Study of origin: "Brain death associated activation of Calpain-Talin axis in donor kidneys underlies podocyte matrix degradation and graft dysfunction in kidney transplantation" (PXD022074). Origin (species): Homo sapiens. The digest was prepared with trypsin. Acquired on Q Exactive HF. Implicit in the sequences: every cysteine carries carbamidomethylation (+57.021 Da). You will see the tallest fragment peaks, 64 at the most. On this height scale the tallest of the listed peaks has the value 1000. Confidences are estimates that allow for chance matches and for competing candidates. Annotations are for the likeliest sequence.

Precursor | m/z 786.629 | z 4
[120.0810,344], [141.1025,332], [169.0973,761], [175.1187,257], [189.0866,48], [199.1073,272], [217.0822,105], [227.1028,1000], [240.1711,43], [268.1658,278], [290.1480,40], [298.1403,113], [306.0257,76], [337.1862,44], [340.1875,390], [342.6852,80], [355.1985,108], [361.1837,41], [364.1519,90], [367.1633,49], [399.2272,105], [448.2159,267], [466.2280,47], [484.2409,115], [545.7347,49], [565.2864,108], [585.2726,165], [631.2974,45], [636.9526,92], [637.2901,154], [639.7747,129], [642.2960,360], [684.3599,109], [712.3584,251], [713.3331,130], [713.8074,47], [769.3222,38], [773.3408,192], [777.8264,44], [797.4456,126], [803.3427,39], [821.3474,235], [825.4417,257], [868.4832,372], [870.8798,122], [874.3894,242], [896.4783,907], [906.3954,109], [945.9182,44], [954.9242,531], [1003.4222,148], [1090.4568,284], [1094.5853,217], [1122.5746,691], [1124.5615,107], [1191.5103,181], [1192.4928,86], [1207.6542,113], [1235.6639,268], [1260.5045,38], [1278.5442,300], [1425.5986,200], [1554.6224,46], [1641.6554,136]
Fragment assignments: y1 (175.1187), y2 (290.1480), y3 (361.1837), y4 (448.2159), y5 (585.2726), y6 (642.2960), y7 (773.3408), y8 (874.3894), y9 (1003.4222), y10 (1090.4568), y10^2 (545.7347), y10^3 (364.1519), y11 (1191.5103), y12 (1278.5442), y12^2 (639.7747), y13 (1425.5986), y14^2 (777.8264), y15^2 (821.3474), y16^2 (870.8798), y17^2 (906.3954), y18^2 (954.9242), y18^3 (636.9526), b4 (565.2864), b5 (712.3584), b6 (825.4417), b7 (896.4783), b9 (1122.5746), b10 (1235.6639), y14-17^2 (769.3222), y18-18^2 (945.9182), a5 (684.3599), a6 (797.4456), a7 (868.4832), a9 (1094.5853), AP-28 internal (141.1025), AP internal (169.0973), ST internal (189.0866), PE-28 internal (199.1073), SE internal (217.0822), PE internal (227.1028), PAV internal (268.1658), APE internal (298.1403), PEL internal (340.1875), PAVS internal (355.1985), PAVSE internal (484.2409), imm(F) (120.0810), y18^3 13C (637.2901)
Potential peptides:
- FRFNFLAPELPAVSEFSTSETMGHSADR [almost certain, 99%]
Modified residues: none
Cleavages seen: 23 of 27
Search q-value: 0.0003
Source protein: Trifunctional enzyme subunit beta, mitochondrial (HADHB, P55084)
Stretches of unproven order: F1-N4, P8-E9